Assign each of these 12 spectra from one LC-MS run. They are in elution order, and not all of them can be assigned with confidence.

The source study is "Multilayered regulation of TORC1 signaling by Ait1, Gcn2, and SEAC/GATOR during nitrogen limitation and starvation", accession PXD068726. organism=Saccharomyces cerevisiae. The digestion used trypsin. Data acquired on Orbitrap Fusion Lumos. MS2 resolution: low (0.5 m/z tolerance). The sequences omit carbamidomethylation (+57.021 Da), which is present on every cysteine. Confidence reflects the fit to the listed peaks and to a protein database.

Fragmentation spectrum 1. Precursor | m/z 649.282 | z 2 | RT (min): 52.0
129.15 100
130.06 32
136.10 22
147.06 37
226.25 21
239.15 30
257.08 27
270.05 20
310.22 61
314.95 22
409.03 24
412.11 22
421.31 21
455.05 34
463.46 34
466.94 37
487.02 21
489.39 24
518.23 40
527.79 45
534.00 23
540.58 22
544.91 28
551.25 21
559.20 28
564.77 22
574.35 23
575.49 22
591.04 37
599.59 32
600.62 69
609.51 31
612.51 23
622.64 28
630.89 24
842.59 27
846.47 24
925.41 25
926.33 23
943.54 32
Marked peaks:
y(1)-H2O: 129.15
imm Y: 136.10
y(1): 147.06
b(2)-H2O: 239.15
b(2): 257.08
y(2): 310.22
b(5)-H2O: 574.35
prec-H3PO4^2: 600.62
y(8)-H3PO4: 943.54
Peptide matches: {"KQTSFS[Phospho]NDYK": "long shot, 35%", "KQTS[Phospho]FSNDYK": "long shot, 30%", "KQT[Phospho]SFSNDYK": "long shot, 20%"}
The fragments leave the site open.
Neutral mass: 1296.549 Da

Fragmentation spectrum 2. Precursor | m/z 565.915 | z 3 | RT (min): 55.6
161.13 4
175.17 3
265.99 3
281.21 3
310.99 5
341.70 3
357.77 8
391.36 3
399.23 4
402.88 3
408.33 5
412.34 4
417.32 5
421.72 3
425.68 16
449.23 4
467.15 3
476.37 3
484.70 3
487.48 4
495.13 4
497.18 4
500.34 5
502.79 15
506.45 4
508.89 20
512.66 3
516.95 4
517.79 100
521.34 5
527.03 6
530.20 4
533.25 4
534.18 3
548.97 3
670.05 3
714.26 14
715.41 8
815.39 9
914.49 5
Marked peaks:
a(2): 161.13
y(1): 175.17
y(6)^2: 357.77
y(7)^2: 408.33
y(11)-H2O^3: 425.68
y(4): 530.20
y(6): 714.26
y(6) isotope: 715.41
y(7): 815.39
y(8): 914.49
Peptide matches: {"TSQSS[Phospho]PNVTPSHMSR": "long shot, 25%", "TS[Phospho]QSSPNVTPSHMSR": "long shot, 20%", "T[Phospho]SQSSPNVTPSHMSR": "long shot, 20%", "TSQS[Phospho]SPNVTPSHMSR": "long shot, 20%"}
The fragments leave the site open.
Neutral mass: 1694.723 Da

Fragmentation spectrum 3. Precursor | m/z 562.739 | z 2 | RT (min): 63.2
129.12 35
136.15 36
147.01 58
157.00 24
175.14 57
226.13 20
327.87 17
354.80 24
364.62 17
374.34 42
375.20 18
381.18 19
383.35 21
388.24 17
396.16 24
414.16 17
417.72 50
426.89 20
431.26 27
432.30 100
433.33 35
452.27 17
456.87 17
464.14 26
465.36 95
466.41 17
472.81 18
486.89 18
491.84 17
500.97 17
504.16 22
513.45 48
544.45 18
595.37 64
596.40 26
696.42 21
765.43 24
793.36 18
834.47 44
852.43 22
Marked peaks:
imm Y: 136.15
a(2): 147.01
y(1) or b(2): 175.14
y(7)-H3PO4^2: 383.35
y(4): 432.30
y(4) isotope: 433.33
prec-H3PO4^2: 513.45
y(5): 595.37
y(5) isotope: 596.40
y(6): 696.42
y(7)-H3PO4: 765.43
b(9)-H3PO4 or y(8)-H3PO4: 852.43
Peptide matches: {"SSSS[Phospho]TYGSIR": "likely, 65%", "SSS[Phospho]STYGSIR": "long shot, 15%", "SS[Phospho]SSTYGSIR": "long shot, 10%", "S[Phospho]SSSTYGSIR": "long shot, 5%"}
The fragments leave the site open.
Neutral mass: 1123.463 Da

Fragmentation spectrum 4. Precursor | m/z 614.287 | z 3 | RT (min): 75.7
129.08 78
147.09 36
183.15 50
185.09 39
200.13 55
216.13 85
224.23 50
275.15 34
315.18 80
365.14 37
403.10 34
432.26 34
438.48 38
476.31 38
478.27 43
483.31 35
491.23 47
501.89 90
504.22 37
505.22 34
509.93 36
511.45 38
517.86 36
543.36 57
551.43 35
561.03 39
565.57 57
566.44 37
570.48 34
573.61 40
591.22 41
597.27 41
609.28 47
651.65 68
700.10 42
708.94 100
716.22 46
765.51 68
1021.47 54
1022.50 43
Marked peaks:
y(1)-H2O: 129.08
y(1): 147.09
y(2): 275.15
y(4): 491.23
y(9)^2: 511.45
b(7)-H3PO4: 609.28
y(9): 1021.47
y(9) isotope: 1022.50
Peptide matches: {"S[Phospho]NSGPIAITDNAETDKK": "likely, 70%", "SNS[Phospho]GPIAITDNAETDKK": "long shot, 15%"}
The fragments leave the site open.
Neutral mass: 1839.839 Da

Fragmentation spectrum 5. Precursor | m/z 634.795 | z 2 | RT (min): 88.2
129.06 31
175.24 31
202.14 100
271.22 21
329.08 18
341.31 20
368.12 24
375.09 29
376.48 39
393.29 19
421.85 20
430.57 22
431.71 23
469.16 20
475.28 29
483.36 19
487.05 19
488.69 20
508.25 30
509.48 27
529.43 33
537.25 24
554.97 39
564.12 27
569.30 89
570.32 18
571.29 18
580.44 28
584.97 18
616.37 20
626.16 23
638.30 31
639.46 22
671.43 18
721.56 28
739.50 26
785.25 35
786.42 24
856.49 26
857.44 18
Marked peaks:
y(1): 175.24
b(2): 202.14
y(2)-NH3: 271.22
b(4)-H2O: 368.12
y(3): 375.09
y(7)-H3PO4^2: 393.29
y(5): 569.30
y(5) isotope: 570.32
y(6)-H3PO4: 638.30
y(7)-H3PO4: 785.25
y(8)-H3PO4: 856.49
y(8)-H3PO4 isotope: 857.44
Peptide matches: {"SNLAM[Oxidation]S[Phospho]PPSIR": "near certain, 99%"}
Backbone bonds with an ion: 4 of 10
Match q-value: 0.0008
Neutral mass: 1267.575 Da

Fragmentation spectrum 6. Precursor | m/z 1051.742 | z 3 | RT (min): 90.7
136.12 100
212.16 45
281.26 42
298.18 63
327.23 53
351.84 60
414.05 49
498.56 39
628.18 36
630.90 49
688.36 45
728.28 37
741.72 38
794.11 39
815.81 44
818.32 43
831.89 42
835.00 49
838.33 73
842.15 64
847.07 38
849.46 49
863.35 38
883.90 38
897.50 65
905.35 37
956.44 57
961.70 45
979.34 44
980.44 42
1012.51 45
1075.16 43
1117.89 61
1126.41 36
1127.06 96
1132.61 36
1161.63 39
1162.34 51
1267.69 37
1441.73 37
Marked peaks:
imm Y: 136.12
y(5)^2: 298.18
y(15)^2: 838.33
y(7) or y(23)^3: 842.15
y(8): 956.44
y(20)^2: 1126.41
y(21)^2: 1162.34
y(11): 1267.69
y(13): 1441.73
Peptide matches: {"YSDS[Phospho]PNSAPNDSYFSSSSSHNSCSFGER": "toss-up, 60%", "YS[Phospho]DSPNSAPNDSYFSSSSSHNSCSFGER": "long shot, 15%", "YSDSPNS[Phospho]APNDSYFSSSSSHNSCSFGER": "long shot, 5%"}
The fragments leave the site open.
Neutral mass: 3152.204 Da

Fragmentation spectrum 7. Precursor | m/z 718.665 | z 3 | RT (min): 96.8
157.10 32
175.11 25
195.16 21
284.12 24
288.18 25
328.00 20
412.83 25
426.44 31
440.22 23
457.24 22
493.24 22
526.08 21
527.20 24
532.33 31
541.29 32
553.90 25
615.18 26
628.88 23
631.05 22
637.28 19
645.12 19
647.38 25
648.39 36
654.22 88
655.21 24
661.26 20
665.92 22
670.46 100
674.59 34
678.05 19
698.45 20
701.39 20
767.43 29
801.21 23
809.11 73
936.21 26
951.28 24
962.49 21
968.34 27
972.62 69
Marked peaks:
b(2)-H3PO4 or y(1)-H2O: 157.10
y(1): 175.11
y(5)^2: 328.00
y(3): 426.44
b(5)-H3PO4: 440.22
y(4): 541.29
y(5)-NH3: 637.28
y(5): 654.22
y(5) isotope: 655.21
y(6): 767.43
y(14)^2: 809.11
y(8): 968.34
b(9): 972.62
Peptide matches: {"SS[Phospho]PADPHLSDVNSILDNHR": "likely, 80%", "S[Phospho]SPADPHLSDVNSILDNHR": "long shot, 20%"}
The fragments leave the site open.
Neutral mass: 2152.973 Da

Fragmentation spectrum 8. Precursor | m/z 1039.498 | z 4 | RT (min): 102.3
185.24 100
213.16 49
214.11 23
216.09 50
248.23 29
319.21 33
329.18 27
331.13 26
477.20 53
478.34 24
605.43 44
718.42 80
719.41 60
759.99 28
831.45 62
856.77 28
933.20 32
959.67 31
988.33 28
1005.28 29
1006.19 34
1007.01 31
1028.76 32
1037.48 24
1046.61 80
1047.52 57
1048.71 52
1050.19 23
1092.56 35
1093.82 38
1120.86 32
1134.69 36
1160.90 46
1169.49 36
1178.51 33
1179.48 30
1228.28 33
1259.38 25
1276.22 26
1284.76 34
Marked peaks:
a(2): 185.24
b(2): 213.16
y(2): 248.23
y(3): 319.21
y(5): 477.20
y(6): 605.43
y(7): 718.42
y(8): 831.45
b(24)-H3PO4^3: 856.77
y(9): 959.67
b(9)-H2O or b(17)-H2O^2: 988.33
b(18)-H3PO4^2: 1005.28
b(28)^3: 1037.48
y(10): 1046.61
y(10) isotope: 1047.52
b(10): 1134.69
b(23)^2: 1276.22
b(24)-H3PO4^2: 1284.76
Peptide matches: {"VISQDTQPHQQKS[Phospho]PSHDNEAGSVDNSEISQLLQSAATK": "toss-up, 55%", "VISQDTQPHQQKSPS[Phospho]HDNEAGSVDNSEISQLLQSAATK": "long shot, 10%", "VISQDTQPHQQKSPSHDNEAGS[Phospho]VDNSEISQLLQSAATK": "long shot, 5%", "VISQDT[Phospho]QPHQQKSPSHDNEAGSVDNSEISQLLQSAATK": "long shot, 5%"}
The fragments leave the site open.
Neutral mass: 4153.963 Da

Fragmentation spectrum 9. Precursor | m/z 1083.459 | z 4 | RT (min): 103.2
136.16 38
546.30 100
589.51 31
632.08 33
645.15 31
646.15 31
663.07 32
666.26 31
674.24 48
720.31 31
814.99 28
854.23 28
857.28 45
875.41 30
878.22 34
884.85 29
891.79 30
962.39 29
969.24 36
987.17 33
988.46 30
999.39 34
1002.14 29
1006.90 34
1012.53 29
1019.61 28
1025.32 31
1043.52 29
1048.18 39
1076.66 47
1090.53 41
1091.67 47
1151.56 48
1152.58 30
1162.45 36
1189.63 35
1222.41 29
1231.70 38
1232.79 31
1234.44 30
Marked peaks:
imm Y: 136.16
b(5): 546.30
b(6): 674.24
y(7): 720.31
y(8): 857.28
b(8): 875.41
b(16)^2: 884.85
b(9): 962.39
y(9): 988.46
y(27)^3: 1048.18
b(10): 1076.66
y(10): 1151.56
y(10) isotope: 1152.58
b(11): 1189.63
Peptide matches: {"RNGAFQNSSNLSYNNTGIS[Phospho]DDENDEEDIYMHDVNSASK": "toss-up, 45%", "RNGAFQNSSNLSY[Phospho]NNTGISDDENDEEDIYMHDVNSASK": "long shot, 20%", "RNGAFQNSSNLSYNNT[Phospho]GISDDENDEEDIYMHDVNSASK": "long shot, 10%", "RNGAFQNSSNLS[Phospho]YNNTGISDDENDEEDIYMHDVNSASK": "long shot, 10%"}
The fragments leave the site open.
Neutral mass: 4329.807 Da

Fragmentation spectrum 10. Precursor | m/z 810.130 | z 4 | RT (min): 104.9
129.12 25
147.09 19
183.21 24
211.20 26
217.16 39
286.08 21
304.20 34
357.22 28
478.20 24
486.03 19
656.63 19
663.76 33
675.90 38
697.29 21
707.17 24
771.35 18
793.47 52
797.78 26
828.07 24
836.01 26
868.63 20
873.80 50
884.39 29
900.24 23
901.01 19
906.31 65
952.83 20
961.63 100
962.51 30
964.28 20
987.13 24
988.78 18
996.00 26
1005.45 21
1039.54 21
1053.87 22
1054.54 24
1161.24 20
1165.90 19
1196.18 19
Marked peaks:
b(2): 217.16
b(3)-H2O: 286.08
b(3) or y(2)-H2O: 304.20
b(4)-H2O: 357.22
y(3): 478.20
y(11)^2: 656.63
y(18)^3: 697.29
y(12)^2 or b(13)^2: 707.17
y(14)^2: 828.07
y(7): 868.63
y(23)^3 or y(24)-H3PO4^3: 873.80
y(15)^2: 884.39
b(9) or y(24)^3: 906.31
y(17)^2: 961.63
b(18)^2: 964.28
y(18)-H3PO4^2: 996.00
b(19)-H2O^2: 1005.45
y(21)-H3PO4^2: 1161.24
Peptide matches: {"TDSAFPLSSKDS[Phospho]PGINQTTNDITSSDRFR": "very likely, 90%", "TDSAFPLSS[Phospho]KDSPGINQTTNDITSSDRFR": "long shot, 5%"}
The fragments leave the site open.
Backbone bonds with an ion: 8 of 28
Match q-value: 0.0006
Neutral mass: 3236.491 Da

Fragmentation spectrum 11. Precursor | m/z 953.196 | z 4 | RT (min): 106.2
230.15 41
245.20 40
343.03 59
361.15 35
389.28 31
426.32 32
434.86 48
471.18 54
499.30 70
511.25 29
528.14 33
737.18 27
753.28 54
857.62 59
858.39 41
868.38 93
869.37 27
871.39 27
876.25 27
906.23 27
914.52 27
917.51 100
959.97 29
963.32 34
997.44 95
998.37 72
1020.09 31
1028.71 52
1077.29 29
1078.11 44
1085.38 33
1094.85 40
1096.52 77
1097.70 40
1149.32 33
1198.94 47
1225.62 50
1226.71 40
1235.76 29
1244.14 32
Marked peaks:
b(3): 343.03
y(3): 389.28
b(8)^2: 434.86
b(4): 471.18
b(9)^2: 499.30
b(5)-NH3: 511.25
b(5): 528.14
b(7): 753.28
b(8): 868.38
b(8) isotope: 869.37
y(16)^2 or y(25)-H3PO4^3: 906.23
y(17)^2: 963.32
b(9): 997.44
b(9) isotope: 998.37
y(19)-H3PO4^2: 1028.71
y(19)^2: 1077.29
y(29)^3: 1094.85
b(10): 1096.52
b(10) isotope: 1097.70
b(11): 1225.62
b(11) isotope: 1226.71
Peptide matches: {"RADQGPQDEVEATQMNDLTSAIS[Phospho]PSSRQAQELEK": "toss-up, 40%", "RADQGPQDEVEATQMNDLTS[Phospho]AISPSSRQAQELEK": "long shot, 20%", "RADQGPQDEVEATQMNDLT[Phospho]SAISPSSRQAQELEK": "long shot, 15%", "RADQGPQDEVEATQMNDLTSAISPS[Phospho]SRQAQELEK": "long shot, 5%"}
The fragments leave the site open.
Neutral mass: 3808.755 Da

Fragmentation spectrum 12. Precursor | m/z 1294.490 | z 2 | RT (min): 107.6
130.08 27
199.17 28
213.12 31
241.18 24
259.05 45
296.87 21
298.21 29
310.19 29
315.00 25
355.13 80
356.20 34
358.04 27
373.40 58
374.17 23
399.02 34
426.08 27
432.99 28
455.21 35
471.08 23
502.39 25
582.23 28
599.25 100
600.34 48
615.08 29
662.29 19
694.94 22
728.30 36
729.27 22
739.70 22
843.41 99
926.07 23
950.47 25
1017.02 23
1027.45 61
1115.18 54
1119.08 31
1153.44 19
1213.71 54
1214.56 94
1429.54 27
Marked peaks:
b(2)-H2O: 241.18
b(2): 259.05
b(3)-H2O or y(3)-H2O: 355.13
y(3): 373.40
b(4)-H2O: 426.08
y(4): 502.39
y(5)-NH3: 582.23
y(5): 599.25
y(5) isotope: 600.34
y(6): 728.30
y(6) isotope: 729.27
y(7): 843.41
y(9)-H3PO4: 1027.45
y(10)-H3PO4: 1213.71
y(12)-H3PO4: 1429.54
Peptide matches: {"EENAEEDDESEWS[Phospho]DDEPEVVR": "very likely, 90%"}
Backbone bonds with an ion: 6 of 20
Neutral mass: 2586.965 Da